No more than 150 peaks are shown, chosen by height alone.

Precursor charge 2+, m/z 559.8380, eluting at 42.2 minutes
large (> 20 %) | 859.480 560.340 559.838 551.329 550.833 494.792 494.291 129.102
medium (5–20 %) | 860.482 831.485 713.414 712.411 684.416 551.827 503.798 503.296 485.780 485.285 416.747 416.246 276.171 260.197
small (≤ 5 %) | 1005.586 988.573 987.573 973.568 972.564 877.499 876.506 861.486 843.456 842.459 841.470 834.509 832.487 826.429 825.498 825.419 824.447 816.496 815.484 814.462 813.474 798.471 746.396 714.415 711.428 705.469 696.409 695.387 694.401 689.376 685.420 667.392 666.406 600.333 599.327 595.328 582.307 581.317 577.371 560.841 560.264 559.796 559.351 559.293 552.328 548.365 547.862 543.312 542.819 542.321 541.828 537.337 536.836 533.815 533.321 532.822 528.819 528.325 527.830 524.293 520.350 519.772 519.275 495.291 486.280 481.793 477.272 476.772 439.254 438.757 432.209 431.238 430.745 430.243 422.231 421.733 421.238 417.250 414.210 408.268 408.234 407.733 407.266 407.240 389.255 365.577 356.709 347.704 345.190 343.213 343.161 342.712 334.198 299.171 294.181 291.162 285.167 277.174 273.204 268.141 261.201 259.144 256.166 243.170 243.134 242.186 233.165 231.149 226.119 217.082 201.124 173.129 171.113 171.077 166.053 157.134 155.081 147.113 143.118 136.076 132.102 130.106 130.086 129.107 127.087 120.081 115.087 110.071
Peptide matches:
* QREKGIFKL - 99%
Modifications: none | Elemental formula: C51H87N15O13 | Calculated monoisotopic mass: 1117.6608 Da | Mass error: +0.6 ppm | Explained intensity: 77% | Bond coverage: 7 of 8 | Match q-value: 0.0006
Annotation:
- y1 +L, 132.102
- y2 +K, 260.197
- y3 +F, 407.266
- y4 +I, 520.350
- y5 +G, 577.371
- y6 +K, 705.469
- y7 +E, 834.509
- b2 +QR, 285.167
- b3 +E, 414.210
- b5 +KG, 599.327
- b6 +I, 712.411
- b6++, 356.709
- b7 +F, 859.480
- b7++, 430.243
- b8 +K, 987.573
- b8++, 494.291
- y2-H2O, 242.186
- y2-NH3, 243.170
- y3-H2O, 389.255
- b2-NH3, 268.141
- b4-H2O, 524.293
- b5-H2O, 581.317
- b5-H2O++, 291.162
- b6-H2O, 694.401
- b6-NH3, 695.387
- b6-H2O++, 347.704
- b7-H2O, 841.470
- b7-NH3, 842.459
- b7-H2O++, 421.238
- b7-NH3++, 421.733
- b8-H2O++, 485.285
- b8-NH3++, 485.780
- a6, 684.416
- a7, 831.485
- parent-H2O++, 550.833
- parent-NH3++, 551.329
- parent++, 559.838
- internal GI-CO, 143.118
- internal GI, 171.113
- internal FK, 276.171
- F immonium, 120.081
- y2 isotope, 261.201
- internal FK isotope, 277.174
- y3 isotope, 408.268
- b7-NH3++ isotope, 422.231
- b7++ isotope, 430.745
- b8-NH3++ isotope, 486.280
- b8++ isotope, 494.792
- b8++ 2nd isotope, 495.291
- parent-NH3++ isotope, 551.827
- parent-NH3++ 2nd isotope, 552.328
- parent++ isotope, 560.340
- parent++ 2nd isotope, 560.841
- b5 isotope, 600.333
- a6 isotope, 685.420
- b6 isotope, 713.414
- b6 2nd isotope, 714.415
- a7 isotope, 832.487
- b7-NH3 isotope, 843.456
- b7 isotope, 860.482
- b7 2nd isotope, 861.486
- b8 isotope, 988.573

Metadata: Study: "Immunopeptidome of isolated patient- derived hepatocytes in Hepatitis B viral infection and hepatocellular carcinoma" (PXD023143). Taxon: Homo sapiens. Experimental condition: extract: HLA-I bound peptides (immunoprecipitation). No protease was used to prepare these peptides. Acquired on Orbitrap Fusion Lumos with HCD.